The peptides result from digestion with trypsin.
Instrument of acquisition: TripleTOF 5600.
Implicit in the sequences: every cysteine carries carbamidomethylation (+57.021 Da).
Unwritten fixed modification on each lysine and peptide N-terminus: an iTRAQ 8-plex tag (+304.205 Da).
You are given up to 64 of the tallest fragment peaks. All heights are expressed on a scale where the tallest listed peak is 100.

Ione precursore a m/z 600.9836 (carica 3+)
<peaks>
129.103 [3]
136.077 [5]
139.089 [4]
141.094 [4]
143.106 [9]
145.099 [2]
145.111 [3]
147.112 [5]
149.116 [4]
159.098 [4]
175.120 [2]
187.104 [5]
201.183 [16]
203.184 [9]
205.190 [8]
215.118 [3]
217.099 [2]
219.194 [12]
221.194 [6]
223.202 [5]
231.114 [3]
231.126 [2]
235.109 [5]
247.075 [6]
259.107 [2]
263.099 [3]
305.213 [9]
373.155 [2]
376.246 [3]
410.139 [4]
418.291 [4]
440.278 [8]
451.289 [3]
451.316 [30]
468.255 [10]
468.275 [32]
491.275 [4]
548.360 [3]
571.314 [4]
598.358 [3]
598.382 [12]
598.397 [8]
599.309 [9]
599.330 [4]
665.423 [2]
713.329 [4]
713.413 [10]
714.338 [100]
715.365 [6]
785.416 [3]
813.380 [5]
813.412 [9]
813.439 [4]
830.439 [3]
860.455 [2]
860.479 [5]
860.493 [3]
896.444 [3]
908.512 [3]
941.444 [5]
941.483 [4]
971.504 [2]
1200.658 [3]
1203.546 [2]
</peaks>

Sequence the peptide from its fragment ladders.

The 3+ precursor at m/z 600.9836 corresponds to a neutral mass of 1799.929 Da.

The y ladder begins at 19.018 (water plus a proton) and is read from the C-terminus:
y1 451.316: +432.298 = K(+304.21)
y2 598.382: +147.066 = F
y3 713.413: +115.031 = D
y4 860.479: +147.066 = F
Beyond the last y ion, up to the whole peptide (MH+): 940.46 = a stretch of undetermined residues

The b series is read from the N-terminus and starts from a proton (1.007):
b1 468.275: +467.268 = Y with the terminal +304.21
b2 599.309: +131.034 = M
b3 714.338: +115.029 = D
b4 813.412: +99.074 = V
b5 941.483: +128.071 = Q

The peptide that matches is YMDVQFDFK, with a calculated mass of 1799.938 Da.

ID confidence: high, 98%
What each peak is: {"y1": 451.316, "y2": 598.382, "y3": 713.413, "y4": 860.479, "b1": 468.275, "b2": 599.309, "b3": 714.338, "b4": 813.412, "b5": 941.483, "b7": 1203.546, "y5-NH3": 971.504, "a1": 440.278, "a2": 571.314, "a4": 785.416, "int(MD)": 247.075, "Y immonium": 136.077, "cleaved tag": 305.213}